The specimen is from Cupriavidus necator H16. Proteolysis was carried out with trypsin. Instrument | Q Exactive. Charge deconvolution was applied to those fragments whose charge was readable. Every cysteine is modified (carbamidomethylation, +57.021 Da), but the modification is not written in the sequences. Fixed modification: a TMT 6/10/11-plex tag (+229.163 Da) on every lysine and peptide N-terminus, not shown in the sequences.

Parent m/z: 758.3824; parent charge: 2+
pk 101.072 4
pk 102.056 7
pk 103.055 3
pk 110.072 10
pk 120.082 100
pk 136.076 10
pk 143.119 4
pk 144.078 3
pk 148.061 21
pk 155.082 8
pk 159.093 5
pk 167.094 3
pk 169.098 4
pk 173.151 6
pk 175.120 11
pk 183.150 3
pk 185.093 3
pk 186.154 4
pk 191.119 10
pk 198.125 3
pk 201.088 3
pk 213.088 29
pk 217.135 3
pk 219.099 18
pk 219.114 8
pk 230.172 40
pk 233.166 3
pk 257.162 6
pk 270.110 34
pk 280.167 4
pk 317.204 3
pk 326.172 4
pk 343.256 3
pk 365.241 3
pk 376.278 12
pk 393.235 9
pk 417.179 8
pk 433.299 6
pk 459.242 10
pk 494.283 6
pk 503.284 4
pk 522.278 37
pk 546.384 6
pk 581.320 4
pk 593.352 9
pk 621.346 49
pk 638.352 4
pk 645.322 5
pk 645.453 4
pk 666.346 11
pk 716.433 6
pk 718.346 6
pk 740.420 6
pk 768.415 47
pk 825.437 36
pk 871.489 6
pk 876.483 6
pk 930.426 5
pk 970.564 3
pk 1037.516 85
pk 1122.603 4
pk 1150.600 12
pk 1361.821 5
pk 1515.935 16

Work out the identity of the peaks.
148.061 is y1; 219.099 is y2; 393.235 is b1; 522.278 is b2; 621.346 is b3; 768.415 is b4; 825.437 is b5; 1037.516 is b7; 1150.600 is b8; 201.088 is y2-H2O; 365.241 is a1; 494.283 is a2; 593.352 is a3; 740.420 is a4; 1122.603 is a8; 155.082 is int GP; 185.093 is int PD-CO; 191.119 is int FA-CO; 213.088 is int PD; 219.114 is int FA; 270.110 is int GPD; 326.172 is int PDL; 417.179 is int FGPD; 102.056 is imm. E; 120.082 is imm. F; 136.076 is imm. Y; 230.172 is whole tag

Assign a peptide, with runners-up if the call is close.
YEVFGPDLFAE
Estimated confidence: 0.99

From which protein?
Flavohemoprotein (hmp, P39662), residues 393 to 403.

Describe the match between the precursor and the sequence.
Theoretical m/z = 758.3821, thus error = +0.4 ppm.

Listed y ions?
y1 and y2.